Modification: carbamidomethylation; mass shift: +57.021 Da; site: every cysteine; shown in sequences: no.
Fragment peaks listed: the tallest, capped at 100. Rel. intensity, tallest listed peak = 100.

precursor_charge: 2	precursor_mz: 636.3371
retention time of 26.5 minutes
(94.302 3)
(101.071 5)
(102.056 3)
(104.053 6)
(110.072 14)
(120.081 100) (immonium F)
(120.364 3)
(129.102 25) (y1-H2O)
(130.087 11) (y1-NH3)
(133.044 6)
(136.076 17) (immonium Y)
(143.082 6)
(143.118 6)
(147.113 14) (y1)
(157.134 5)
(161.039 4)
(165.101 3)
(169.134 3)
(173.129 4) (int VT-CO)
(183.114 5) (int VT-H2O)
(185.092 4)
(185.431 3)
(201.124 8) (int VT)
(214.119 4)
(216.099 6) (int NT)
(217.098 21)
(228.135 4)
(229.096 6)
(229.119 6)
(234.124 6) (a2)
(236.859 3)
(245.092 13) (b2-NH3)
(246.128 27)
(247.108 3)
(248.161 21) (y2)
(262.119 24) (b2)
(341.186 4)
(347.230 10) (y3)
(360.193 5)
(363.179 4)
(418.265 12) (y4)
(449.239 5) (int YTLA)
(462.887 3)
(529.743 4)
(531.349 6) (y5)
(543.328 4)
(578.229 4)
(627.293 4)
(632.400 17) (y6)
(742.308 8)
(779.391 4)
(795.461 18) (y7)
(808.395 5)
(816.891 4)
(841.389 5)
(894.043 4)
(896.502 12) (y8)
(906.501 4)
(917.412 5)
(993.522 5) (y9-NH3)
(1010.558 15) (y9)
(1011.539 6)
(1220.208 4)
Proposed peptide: FNNTYTLAVTK
How sure: very high, 99%
Modified residues: none
Elemental formula: C58H90N14O18
Share of listed intensity explained: 61%
Bonds covered: 9 of 10
Taxon: Anaerostipes caccae
Order not fixed by the main ion series: F1-N2

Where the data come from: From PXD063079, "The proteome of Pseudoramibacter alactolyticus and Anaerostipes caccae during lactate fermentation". Organisms in this study: Anaerostipes caccae and Pseudoramibacter alactolyticus. Sample details: material: cells; time: mid-exponential phase. Proteins were subjected to digestion with trypsin. Fragment spectra were generated by HCD and measured on Q Exactive.